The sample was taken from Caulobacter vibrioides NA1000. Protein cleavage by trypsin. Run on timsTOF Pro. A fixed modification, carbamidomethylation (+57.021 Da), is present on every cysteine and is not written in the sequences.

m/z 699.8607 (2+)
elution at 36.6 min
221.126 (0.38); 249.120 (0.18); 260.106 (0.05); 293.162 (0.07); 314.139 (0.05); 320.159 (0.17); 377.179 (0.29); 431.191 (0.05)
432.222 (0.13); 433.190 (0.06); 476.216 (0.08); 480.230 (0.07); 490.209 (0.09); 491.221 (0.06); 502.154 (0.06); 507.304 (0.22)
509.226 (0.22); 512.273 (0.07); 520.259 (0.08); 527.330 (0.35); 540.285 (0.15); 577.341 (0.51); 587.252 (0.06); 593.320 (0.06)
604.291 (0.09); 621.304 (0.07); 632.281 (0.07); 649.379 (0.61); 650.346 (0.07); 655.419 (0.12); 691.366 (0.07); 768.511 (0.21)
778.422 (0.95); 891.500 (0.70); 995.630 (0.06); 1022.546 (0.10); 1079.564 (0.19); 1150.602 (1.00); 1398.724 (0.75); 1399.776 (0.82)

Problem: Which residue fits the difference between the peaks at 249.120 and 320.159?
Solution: A gap of 71.039 fits alanine (A), residue mass 71.037.

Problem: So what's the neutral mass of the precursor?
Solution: With 1.00728 as the proton mass, (m/z − 1.00728) × 2 = 1397.707 Da.

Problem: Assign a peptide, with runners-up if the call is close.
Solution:
1. TFAGMIEAAGFKR (secure)

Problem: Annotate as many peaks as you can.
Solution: 1150.602 -> y(11) | 778.422 -> y(7) | 1398.724 -> precursor | 891.500 -> y(8) | 649.379 -> y(6) | 221.126 -> a(2) | 377.179 -> b(4) | 507.304 -> y(4) | 1079.564 -> y(10) | 249.120 -> b(2) | 320.159 -> b(3) | 540.285 -> y(10)^2 | 1022.546 -> y(9) | 490.209 -> b(5)-H2O | 604.291 -> b(12)-NH3^2 | 621.304 -> b(6) | 431.191 -> internal GMIE | 260.106 -> internal AGM

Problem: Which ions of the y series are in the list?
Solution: y4, y6, y7, y8, y9, y10 and y11.